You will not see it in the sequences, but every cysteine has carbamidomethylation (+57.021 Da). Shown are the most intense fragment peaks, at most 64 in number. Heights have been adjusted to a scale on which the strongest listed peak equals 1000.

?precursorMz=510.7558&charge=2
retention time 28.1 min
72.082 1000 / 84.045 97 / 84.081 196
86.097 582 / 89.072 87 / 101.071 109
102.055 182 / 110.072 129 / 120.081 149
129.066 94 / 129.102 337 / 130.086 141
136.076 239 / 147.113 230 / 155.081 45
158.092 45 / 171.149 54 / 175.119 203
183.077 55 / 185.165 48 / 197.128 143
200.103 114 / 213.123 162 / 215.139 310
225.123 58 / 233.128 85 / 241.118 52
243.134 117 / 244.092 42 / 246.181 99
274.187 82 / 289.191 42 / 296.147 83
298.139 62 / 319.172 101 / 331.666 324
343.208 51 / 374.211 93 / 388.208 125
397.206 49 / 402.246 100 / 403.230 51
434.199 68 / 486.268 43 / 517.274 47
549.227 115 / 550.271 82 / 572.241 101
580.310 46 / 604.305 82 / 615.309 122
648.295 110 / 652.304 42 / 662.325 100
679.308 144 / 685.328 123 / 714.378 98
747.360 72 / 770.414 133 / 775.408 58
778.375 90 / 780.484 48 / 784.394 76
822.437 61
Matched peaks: {"imm V": 72.08, "imm E-H2O": 84.05, "imm L/I": 86.10, "a1": 102.06, "y1-NH3": 158.09, "y1": 175.12, "a2": 215.14, "b2-H2O": 225.12, "b2": 243.13, "y2": 274.19, "y3": 403.23, "y4-CH4SO": 486.27, "y5-CH4SO": 615.31, "y5": 679.31, "y6-CH4SO": 714.38, "y6": 778.38}
ID: ELVEM[Oxidation]EVR
Assignment confidence: 0.99
Mods: oxidation on M5
Intensity explained: 39%
Backbone bonds with an ion: 5 of 7
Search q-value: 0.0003
Order not shown by the fragments: E1-L2, E4-M5

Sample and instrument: organism=Myxococcus xanthus DK 1622. Conditions of this sample: strain: DK1622 derivative. The peptides result from digestion with trypsin. Acquisition was done on Q Exactive.